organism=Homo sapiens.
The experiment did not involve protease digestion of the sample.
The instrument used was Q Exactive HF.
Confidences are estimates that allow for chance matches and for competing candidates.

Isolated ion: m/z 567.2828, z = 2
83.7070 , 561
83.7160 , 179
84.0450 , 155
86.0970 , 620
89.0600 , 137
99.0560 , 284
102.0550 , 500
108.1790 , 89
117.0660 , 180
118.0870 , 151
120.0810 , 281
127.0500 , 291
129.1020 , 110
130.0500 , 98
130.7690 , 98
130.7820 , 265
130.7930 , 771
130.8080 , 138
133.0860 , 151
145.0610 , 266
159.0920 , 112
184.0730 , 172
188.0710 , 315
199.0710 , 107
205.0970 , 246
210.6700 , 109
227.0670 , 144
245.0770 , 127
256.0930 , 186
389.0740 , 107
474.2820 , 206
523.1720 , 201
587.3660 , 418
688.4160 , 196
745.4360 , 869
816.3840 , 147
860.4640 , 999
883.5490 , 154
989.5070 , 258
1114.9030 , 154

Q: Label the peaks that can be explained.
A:
84.0450 immonium E-H2O
86.0970 immonium L/I
102.0550 immonium E
117.0660 a2
127.0500 b2-H2O
145.0610 b2
159.0920 immonium W
205.0970 y1
227.0670 internal-ED-H2O
245.0770 internal-ED
256.0930 b3-H2O
474.2820 y3
587.3660 y4
688.4160 y5
745.4360 y6
816.3840 b8
860.4640 y7
989.5070 y8

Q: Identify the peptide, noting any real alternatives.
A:
#1 GSEDGTLRLW, 99%

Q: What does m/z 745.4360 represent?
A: m/z 745.4360 is identified as y6, representing the last 6 residues (GTLRLW), charge 1+.

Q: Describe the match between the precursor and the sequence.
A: The error is -0.2 ppm, given a calculated m/z of 567.2829.

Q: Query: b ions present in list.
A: b2 and b8.